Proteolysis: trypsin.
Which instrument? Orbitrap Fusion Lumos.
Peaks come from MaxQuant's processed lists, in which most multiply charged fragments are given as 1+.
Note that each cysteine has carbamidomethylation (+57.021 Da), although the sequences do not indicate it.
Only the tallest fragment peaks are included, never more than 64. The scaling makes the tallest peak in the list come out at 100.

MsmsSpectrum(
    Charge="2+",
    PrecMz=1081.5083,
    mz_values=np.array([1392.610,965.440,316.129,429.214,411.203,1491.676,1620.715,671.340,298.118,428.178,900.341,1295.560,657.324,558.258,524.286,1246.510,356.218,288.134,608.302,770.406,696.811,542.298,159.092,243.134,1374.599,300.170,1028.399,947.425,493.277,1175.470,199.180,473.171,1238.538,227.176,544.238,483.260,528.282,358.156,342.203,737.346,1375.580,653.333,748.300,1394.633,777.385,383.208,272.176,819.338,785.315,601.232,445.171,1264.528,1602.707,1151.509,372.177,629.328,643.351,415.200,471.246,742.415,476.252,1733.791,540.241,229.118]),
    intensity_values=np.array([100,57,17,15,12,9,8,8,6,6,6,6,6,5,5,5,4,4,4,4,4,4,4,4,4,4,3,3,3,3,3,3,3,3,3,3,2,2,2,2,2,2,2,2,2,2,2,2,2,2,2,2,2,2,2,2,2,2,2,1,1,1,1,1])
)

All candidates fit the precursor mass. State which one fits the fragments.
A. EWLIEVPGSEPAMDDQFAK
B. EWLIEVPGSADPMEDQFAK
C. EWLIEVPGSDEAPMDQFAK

Choice B (EWLIEVPGSADPMEDQFAK).

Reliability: 0.99
Peak annotations: 493.28 (y4) | 608.30 (y5) | 737.35 (y6) | 965.44 (y8) | 1151.51 (y10) | 1238.54 (y11) | 1295.56 (y12) | 1392.61 (y13) | 696.81 (y13^2) | 1491.68 (y14) | 1620.72 (y15) | 1733.79 (y16) | 316.13 (b2) | 429.21 (b3) | 542.30 (b4) | 671.34 (b5) | 770.41 (b6) | 476.25 (y4-NH3) | 947.43 (y8-H2O) | 1374.60 (y13-H2O) | 1375.58 (y13-NH3) | 1602.71 (y15-H2O) | 298.12 (b2-H2O) | 411.20 (b3-H2O) | 524.29 (b4-H2O) | 653.33 (b5-H2O) | 288.13 (a2) | 742.42 (a6) | 199.18 (LI-CO internal) | 227.18 (LI internal) | 229.12 (EV internal) | 243.13 (IE internal) | 272.18 (WL-CO internal) | 300.17 (WL internal) | 342.20 (IEV internal) | 356.22 (LIE internal) | 428.18 (PGSAD internal) | 473.17 (DPME internal) | 601.23 (PMEDQ internal) | 748.30 (PMEDQF internal) | 159.09 (W immonium)